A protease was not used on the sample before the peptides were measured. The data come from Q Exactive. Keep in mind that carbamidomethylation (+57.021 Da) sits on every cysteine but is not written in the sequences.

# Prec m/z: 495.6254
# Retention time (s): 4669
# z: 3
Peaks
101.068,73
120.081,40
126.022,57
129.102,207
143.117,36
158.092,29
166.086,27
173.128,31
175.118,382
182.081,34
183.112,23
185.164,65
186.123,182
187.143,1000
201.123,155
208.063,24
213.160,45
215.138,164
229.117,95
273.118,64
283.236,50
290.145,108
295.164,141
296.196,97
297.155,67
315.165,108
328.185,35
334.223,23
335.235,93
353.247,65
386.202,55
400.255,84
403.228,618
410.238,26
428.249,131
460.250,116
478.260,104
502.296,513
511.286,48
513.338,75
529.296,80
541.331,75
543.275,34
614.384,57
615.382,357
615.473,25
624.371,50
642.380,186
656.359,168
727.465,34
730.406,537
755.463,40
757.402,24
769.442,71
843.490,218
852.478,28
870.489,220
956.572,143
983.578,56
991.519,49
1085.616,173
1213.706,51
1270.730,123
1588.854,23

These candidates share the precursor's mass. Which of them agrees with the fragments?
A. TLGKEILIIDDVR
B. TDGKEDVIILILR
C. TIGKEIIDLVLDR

C

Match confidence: confident, 99%
Identified fragments: 158.09: y1-NH3+ | 175.12: y1+ | 185.16: internal LV-CO | 186.12: internal GK | 187.14: a2+ | 201.12: internal ID-CO | 213.16: internal LV | 215.14: b2+ | 229.12: internal ID | 273.12: y2-NH3+ | 290.15: y2+ | 297.16: internal GKE-H2O | 315.17: internal GKE | 328.19: internal DLV | 386.20: y3-NH3+ | 400.26: b4+ | 403.23: y3+ | 428.25: internal IGKE | 502.30: y4+ | 511.29: b5-H2O+ | 529.30: b5+ | 614.38: a6+ | 615.38: y5+ | 624.37: b6-H2O+ | 642.38: b6+ | 727.47: a7+ | 730.41: y6+ | 755.46: b7+ | 843.49: y7+ | 852.48: b8-H2O+ | 870.49: b8+ | 956.57: y8+ | 983.58: b9+ | 1085.62: y9+ | 1213.71: y10+ | 1270.73: y11+